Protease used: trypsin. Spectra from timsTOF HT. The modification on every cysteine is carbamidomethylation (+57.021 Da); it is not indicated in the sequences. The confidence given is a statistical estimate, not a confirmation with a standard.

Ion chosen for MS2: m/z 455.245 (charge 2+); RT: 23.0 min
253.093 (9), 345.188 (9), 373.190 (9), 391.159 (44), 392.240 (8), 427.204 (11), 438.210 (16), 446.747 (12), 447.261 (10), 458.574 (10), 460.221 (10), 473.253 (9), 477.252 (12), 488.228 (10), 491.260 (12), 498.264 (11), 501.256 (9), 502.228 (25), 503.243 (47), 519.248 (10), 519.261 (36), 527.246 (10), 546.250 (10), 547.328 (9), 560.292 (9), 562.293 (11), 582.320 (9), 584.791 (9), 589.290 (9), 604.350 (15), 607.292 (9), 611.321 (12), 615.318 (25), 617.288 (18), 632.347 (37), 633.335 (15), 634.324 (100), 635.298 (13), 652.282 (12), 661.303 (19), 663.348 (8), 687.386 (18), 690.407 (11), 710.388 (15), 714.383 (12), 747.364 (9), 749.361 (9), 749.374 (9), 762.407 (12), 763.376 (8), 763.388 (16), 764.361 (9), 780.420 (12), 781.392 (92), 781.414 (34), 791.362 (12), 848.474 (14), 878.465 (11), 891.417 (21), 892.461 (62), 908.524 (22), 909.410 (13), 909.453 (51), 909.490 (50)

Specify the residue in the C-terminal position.
K = lysine.

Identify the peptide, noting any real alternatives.
  KFNELMK (98%)

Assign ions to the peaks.
y5 at 634.32 | y6 at 781.39 | b4 at 519.26 | b5 at 632.35 | b6 at 763.38 | y5-NH3 at 617.29 | y6-NH3 at 764.36 | b3-NH3 at 373.19 | b4-NH3 at 502.23 | b5-NH3 at 615.32 | a4 at 491.26 | a5 at 604.35 | prec at 909.49 | internal FNE at 391.16